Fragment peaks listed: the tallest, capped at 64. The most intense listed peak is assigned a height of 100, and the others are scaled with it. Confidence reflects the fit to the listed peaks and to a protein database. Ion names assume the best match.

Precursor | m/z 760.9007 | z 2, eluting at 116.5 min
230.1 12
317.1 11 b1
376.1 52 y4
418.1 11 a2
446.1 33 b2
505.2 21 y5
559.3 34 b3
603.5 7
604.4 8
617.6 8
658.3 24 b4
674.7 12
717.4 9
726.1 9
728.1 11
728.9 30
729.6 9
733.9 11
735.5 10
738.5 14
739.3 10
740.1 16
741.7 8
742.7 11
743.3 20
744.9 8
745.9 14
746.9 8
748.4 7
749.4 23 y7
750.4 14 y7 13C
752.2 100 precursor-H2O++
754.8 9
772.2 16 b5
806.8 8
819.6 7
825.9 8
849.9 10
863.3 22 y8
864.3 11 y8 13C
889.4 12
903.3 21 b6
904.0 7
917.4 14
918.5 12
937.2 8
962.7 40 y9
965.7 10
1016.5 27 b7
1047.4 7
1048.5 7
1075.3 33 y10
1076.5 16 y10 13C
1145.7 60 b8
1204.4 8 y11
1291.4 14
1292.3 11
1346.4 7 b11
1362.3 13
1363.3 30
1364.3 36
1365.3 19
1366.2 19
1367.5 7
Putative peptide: (+229.16)-SEIVNMLEGSGR
Est. probability: 0.99
Competing matches: none close
Elemental formula: C60[13C]4H110N17[15N]O22S
Precursor mass error: +0.1 ppm
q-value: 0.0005
From protein: Ankyrin-1 (Ank1, Q02357)
Location: 1473-1484
Neutral mass: 1519.787 Da

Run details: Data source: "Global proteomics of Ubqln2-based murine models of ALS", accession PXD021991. The study's record names Homo sapiens and Mus musculus. Digestion protease: trypsin. How were the ions fragmented? By CID. Fragment m/z values are accurate only to about 0.5.